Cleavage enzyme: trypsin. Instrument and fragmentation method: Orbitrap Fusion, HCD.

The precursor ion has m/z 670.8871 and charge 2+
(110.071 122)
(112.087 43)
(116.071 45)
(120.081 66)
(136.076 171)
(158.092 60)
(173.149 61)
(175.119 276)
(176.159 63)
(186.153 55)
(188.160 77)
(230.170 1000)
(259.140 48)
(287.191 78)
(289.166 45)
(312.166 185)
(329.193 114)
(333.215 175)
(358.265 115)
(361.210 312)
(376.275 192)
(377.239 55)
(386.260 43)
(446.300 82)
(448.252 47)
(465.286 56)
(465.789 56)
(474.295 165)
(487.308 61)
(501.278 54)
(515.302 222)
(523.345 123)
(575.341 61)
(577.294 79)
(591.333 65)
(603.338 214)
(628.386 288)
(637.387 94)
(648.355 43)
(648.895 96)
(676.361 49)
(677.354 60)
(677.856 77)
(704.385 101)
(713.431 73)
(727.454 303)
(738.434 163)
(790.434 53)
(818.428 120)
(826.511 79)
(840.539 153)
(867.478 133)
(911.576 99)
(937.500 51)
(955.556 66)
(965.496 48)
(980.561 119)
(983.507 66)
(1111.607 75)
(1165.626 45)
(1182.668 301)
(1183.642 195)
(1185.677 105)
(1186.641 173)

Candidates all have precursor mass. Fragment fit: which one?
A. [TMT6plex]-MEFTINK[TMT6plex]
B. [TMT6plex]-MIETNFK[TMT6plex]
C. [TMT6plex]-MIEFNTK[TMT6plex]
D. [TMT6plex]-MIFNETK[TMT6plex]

B, [TMT6plex]-MIETNFK[TMT6plex].

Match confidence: 0.99
Fragment assignments:
immonium F: 120.081
whole tag: 230.170
a(1): 333.215
y(1)-H2O: 358.265
b(1): 361.210
y(1): 376.275
a(2): 446.300
b(2): 474.295
y(2): 523.345
a(3): 575.341
b(3): 603.338
y(3): 637.387
b(4): 704.385
y(4): 738.434
a(5): 790.434
b(5): 818.428
y(5): 867.478
a(6): 937.500
b(6): 965.496
y(6): 980.561